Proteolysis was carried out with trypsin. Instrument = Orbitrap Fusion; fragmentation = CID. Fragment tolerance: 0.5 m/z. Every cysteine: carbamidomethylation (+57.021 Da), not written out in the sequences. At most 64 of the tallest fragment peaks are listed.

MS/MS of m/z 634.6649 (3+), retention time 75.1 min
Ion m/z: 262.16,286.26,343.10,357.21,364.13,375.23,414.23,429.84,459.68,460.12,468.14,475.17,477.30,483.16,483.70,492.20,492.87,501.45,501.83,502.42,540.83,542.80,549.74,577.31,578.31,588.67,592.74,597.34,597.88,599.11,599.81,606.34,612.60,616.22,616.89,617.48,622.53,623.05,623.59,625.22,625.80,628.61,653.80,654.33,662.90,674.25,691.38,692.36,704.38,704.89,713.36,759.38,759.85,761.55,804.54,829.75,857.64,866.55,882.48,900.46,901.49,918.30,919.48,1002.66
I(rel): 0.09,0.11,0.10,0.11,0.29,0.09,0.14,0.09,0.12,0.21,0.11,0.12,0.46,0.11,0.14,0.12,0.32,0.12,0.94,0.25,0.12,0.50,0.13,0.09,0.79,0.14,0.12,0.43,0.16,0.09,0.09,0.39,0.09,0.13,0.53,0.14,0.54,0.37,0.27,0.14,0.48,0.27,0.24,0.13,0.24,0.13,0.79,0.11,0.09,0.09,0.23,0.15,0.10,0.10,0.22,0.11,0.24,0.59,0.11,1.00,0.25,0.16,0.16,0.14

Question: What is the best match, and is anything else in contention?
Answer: VADVNKDGTPTLLTLCGK
How sure: almost certain, 99%

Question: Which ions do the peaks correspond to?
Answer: {"a4": 357.21, "y3": 364.13, "y4": 477.30, "y9^2": 501.83, "b11-H2O^2": 540.83, "b11^2": 549.74, "y5": 578.31, "b12-H2O^2": 597.34, "b12^2": 606.34, "b13^2": 662.90, "y6": 691.38, "y6 13C": 692.36, "b14^2": 713.36, "y14^2": 759.38, "y7": 804.54, "y16^2": 866.55, "b9-H2O": 882.48, "b9": 900.46, "b9 13C": 901.49, "y9": 1002.66}

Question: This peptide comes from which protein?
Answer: DNA damage-binding protein 1 (AB1Y20_023502, A0AB34JEM3), residues 410 to 427.

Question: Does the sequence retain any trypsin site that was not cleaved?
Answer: Yes; the enzyme missed 1, after K6.